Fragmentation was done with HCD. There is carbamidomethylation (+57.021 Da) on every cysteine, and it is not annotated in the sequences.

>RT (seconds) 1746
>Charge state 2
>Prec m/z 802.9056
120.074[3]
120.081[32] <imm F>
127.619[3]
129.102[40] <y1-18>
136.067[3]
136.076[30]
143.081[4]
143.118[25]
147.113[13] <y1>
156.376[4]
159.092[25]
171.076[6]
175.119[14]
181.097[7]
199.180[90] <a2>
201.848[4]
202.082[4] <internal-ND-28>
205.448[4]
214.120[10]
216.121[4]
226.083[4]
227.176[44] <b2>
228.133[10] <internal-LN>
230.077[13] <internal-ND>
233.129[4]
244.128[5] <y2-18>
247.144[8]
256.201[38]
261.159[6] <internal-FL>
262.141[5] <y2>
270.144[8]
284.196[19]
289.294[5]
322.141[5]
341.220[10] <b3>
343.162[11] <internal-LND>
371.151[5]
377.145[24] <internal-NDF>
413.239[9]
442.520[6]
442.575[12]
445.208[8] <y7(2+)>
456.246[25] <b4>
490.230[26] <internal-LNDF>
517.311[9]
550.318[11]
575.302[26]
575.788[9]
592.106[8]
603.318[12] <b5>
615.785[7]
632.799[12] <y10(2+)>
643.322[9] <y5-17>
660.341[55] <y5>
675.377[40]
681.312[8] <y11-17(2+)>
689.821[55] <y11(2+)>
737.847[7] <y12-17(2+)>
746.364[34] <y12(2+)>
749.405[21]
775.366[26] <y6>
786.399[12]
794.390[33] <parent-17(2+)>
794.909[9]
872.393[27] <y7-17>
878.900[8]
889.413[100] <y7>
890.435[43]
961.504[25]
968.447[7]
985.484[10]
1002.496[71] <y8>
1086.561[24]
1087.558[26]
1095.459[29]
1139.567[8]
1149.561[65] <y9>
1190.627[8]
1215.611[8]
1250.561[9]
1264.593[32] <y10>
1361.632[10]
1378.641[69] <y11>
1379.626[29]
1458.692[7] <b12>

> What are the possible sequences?
1) LLNDFLNDQNRDK (near certain, 99%)

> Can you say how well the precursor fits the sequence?
The mass error is +0.8 ppm, as the calculated m/z is 802.9050.

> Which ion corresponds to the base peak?
m/z: 889.413 | Ion: y7 | Description: the last 7 residues (NDQNRDK), charge 1+

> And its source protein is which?
Hydroxymethylglutaryl-CoA synthase, cytoplasmic (HMGCS1, Q01581), residues 279 to 291.

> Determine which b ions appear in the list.
b2, b3, b4, b5 and b12.